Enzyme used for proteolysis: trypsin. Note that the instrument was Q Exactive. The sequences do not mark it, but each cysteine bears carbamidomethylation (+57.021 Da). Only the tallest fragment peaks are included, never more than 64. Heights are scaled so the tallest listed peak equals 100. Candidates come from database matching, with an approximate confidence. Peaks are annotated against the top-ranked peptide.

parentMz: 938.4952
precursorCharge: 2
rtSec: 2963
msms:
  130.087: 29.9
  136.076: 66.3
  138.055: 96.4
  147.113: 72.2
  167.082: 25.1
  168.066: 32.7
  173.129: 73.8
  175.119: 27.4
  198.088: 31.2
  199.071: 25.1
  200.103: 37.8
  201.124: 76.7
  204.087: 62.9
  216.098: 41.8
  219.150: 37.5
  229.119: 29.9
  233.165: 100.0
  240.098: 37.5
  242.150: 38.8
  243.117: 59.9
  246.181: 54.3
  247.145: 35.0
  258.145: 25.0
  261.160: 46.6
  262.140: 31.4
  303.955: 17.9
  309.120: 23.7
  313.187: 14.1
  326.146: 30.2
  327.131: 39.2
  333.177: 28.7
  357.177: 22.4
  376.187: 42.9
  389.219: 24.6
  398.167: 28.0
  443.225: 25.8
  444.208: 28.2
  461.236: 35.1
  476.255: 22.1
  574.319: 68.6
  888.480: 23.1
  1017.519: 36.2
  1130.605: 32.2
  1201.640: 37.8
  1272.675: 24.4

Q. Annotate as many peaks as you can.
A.
147.11,y1
262.14,y2
333.18,y3
461.24,y4
574.32,y5
888.48,y8
1017.52,y9
1130.61,y10
1201.64,y11
1272.68,y12
261.16,b2
389.22,b3
476.26,b4
130.09,y1-NH3
443.23,y4-H2O
444.21,y4-NH3
233.17,a2
313.19,internal LQA
357.18,internal IEN

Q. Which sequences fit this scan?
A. FLQSQAAIENSILQADK
Match confidence: 99%

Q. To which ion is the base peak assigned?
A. You are looking at a2 at m/z 233.165, which corresponds to the first 2 residues (FL), charge 1+, minus CO.